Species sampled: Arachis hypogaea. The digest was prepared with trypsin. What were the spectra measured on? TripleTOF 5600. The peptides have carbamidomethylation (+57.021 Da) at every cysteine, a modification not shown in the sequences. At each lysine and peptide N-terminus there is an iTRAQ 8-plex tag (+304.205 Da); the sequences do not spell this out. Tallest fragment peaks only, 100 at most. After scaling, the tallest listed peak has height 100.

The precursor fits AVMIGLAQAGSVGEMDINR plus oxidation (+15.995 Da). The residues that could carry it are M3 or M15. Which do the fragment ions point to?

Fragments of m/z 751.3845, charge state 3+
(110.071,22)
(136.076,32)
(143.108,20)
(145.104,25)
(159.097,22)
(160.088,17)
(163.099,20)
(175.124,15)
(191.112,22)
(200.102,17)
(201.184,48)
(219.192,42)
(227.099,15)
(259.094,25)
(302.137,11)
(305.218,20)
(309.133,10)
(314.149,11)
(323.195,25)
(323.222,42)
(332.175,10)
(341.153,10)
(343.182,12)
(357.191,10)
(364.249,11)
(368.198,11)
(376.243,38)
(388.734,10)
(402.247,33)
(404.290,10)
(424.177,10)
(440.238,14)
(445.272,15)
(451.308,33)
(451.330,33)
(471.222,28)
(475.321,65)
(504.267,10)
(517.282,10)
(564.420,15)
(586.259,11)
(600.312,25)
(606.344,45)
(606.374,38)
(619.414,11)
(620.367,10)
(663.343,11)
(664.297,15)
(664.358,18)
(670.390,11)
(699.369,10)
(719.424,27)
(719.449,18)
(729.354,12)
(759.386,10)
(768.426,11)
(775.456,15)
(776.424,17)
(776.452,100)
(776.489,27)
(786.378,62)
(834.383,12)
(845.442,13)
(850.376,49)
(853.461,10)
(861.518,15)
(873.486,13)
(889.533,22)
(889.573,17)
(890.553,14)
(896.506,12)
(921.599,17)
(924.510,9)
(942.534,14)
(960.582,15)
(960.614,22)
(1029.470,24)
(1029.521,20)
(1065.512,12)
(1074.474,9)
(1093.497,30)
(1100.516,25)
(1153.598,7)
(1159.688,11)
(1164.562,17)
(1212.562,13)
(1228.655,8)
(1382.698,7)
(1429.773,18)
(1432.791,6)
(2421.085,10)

The modified site is M15, giving AVMIGLAQAGSVGEM(+15.99)DINR. Compatible with b5 at 776.452, y7 at 850.376 and y10 at 1093.497: M15. Not compatible: M3.

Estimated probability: 99%
Ion assignments:
376.243  b1
402.247  y3
475.321  b2
517.282  y4
600.312  y5-64
664.297  y5
719.449  b4
729.354  y6-64
776.452  b5
786.378  y7-64
850.376  y7
889.533  b6
960.582  b7
1093.497  y10
1159.688  b9